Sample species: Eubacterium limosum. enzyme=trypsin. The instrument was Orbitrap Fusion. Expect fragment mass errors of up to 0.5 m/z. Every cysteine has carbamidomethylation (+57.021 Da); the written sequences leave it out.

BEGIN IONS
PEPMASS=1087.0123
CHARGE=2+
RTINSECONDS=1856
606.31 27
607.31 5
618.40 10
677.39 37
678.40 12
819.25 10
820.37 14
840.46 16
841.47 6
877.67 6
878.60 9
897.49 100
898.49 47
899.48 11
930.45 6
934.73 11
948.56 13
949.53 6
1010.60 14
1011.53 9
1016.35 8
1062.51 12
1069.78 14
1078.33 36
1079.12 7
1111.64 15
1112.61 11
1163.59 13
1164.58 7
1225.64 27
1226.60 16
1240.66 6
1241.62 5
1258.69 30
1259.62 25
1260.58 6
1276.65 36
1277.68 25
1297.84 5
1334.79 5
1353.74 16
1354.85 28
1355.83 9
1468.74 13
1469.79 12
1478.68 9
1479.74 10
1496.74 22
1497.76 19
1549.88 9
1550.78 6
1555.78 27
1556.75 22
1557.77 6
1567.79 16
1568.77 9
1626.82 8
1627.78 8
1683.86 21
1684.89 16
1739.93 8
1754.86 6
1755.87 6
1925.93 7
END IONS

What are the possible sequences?
AAYLAGASDGANTIGYAGDWTK
Assignment confidence: high

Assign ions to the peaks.
606.31: y5
677.39: y6
840.46: y7
897.49: y8
1010.60: y9
1111.64: y10
1225.64: y11
1353.74: y13
1468.74: y14
1555.78: y15
1626.82: y16
1683.86: y17
1754.86: y18
934.73: y19^2
618.40: b7
820.37: b9
948.56: b11
1062.51: b12
1163.59: b13
1276.65: b14
1496.74: b16
1567.79: b17
1739.93: b19
1925.93: b20
930.45: b11-18
1258.69: b14-18
1478.68: b16-18
1479.74: b16-17
1549.88: b17-18
1078.33: precursor-18^2
607.31: y5 iso1
678.40: y6 iso1
841.47: y7 iso1
898.49: y8 iso1
949.53: b11 iso1
1011.53: y9 iso1
1112.61: y10 iso1
1164.58: b13 iso1
1226.60: y11 iso1
1277.68: b14 iso1
1469.79: y14 iso1
1497.76: b16 iso1
1556.75: y15 iso1
1568.77: b17 iso1
1627.78: y16 iso1
1684.89: y17 iso1
1755.87: y18 iso1

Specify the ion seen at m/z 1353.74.
The signal at m/z 1353.74 is annotated y13: the last 13 residues (GANTIGYAGDWTK), charge 1+.

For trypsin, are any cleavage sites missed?
It has none.

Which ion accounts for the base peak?
Peak at m/z 897.49, assigned y8: the last 8 residues (GYAGDWTK), charge 1+.

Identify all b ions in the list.
b7, b9, b11, b12, b13, b14, b16, b17, b19 and b20.